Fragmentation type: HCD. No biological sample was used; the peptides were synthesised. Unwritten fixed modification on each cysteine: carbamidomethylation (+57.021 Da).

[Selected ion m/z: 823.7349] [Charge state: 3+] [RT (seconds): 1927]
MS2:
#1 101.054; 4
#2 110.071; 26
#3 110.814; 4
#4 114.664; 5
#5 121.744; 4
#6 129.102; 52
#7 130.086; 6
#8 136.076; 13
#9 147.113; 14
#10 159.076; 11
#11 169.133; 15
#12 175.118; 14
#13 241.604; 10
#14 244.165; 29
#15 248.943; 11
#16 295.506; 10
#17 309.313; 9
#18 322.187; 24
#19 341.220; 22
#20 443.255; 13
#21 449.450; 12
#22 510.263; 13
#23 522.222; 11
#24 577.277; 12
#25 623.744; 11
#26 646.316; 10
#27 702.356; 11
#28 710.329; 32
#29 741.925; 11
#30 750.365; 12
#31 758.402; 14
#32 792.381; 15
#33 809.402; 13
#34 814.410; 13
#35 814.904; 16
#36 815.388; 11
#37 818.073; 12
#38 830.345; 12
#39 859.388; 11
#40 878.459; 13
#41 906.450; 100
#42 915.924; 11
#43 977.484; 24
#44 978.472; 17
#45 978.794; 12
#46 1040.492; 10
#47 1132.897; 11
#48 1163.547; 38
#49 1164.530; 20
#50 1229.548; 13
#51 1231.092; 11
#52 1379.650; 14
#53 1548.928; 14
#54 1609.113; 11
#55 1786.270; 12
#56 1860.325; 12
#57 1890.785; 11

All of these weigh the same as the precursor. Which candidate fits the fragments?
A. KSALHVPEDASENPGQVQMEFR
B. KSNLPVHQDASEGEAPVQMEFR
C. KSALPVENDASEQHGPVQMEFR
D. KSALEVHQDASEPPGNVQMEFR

B, namely KSNLPVHQDASEGEAPVQMEFR. Series b and y, matched ions: 4 for A, 9 for B, 5 for C and 4 for D.

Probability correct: 99%
Annotation:
y1	175.118
y2	322.187
y5	710.329
y6	809.402
y7	906.450
y8	977.484
y10	1163.547
b4	443.255
b9++	510.263
y6-NH3	792.381
imm. H	110.071